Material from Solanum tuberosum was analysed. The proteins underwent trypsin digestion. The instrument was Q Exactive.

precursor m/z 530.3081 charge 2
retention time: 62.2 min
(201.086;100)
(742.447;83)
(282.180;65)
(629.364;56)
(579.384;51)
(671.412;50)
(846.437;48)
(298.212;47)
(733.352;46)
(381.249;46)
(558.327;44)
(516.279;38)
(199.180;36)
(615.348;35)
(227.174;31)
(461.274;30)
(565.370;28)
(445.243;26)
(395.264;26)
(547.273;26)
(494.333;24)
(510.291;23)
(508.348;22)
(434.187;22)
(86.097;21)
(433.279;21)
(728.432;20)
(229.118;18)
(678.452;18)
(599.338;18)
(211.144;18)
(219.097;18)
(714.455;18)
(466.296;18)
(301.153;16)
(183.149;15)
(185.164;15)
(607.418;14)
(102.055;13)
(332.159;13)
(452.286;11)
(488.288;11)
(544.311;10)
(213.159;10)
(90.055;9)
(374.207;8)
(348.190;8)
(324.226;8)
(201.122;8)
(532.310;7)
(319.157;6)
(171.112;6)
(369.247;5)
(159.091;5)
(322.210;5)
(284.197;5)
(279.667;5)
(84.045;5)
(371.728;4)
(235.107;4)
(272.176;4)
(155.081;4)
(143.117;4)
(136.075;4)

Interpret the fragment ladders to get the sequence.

For the precursor at m/z 530.3081 in charge state 2+, the neutral mass is 1058.602 Da.

y series from the C-terminal end, starting value H2O + H+ (19.018):
y1 90.055: +71.037 = A
y2 219.097: +129.042 = E
y(n) 599.338: +380.241 = unidentified residues
Subtract the last y ion from the whole peptide (MH+): 460.27 = unidentified residues

Here is the b series, read from the N-terminus and starting from a proton (1.007):
b2 227.174: +226.167 = possibly L/I + L/I
b3 298.212: +71.038 = A
b4 461.274: +163.062 = Y
b5 558.327: +97.053 = P
b6 671.412: +113.085 = L/I
b7 742.447: +71.035 = A
MH+ - H2O - last b ion: 299.15 = perhaps L/I + W (order unknown)

The complement of y 219.097 lies 99.07 from b 742.447: V

The steps fix <gap 226.167>AYPLAVEA, where a mass stands for residues that they leave open. I and L are not distinguished.

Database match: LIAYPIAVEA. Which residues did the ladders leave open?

LI weighs 226.168, for the gap of 226.167.
Total: 1058.601 Da calculated, 1058.602 Da from the precursor.

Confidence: near certain, 99%
Marked peaks:
mz,ion
84.045,E-H2O immonium
86.097,L/I immonium
90.055,y1
102.055,E immonium
136.075,Y immonium
199.180,a2
201.086,y2-H2O
219.097,y2
227.174,b2
282.180,int(PIA)
284.197,int(IAV)
298.212,b3
332.159,int(AYP)
348.190,int(IAY)
374.207,int(YPI)
381.249,int(PIAV)
433.279,a4
445.243,int(IAYP)
461.274,b4
510.291,int(PIAVE)
558.327,b5
599.338,y6
671.412,b6
714.455,a7
742.447,b7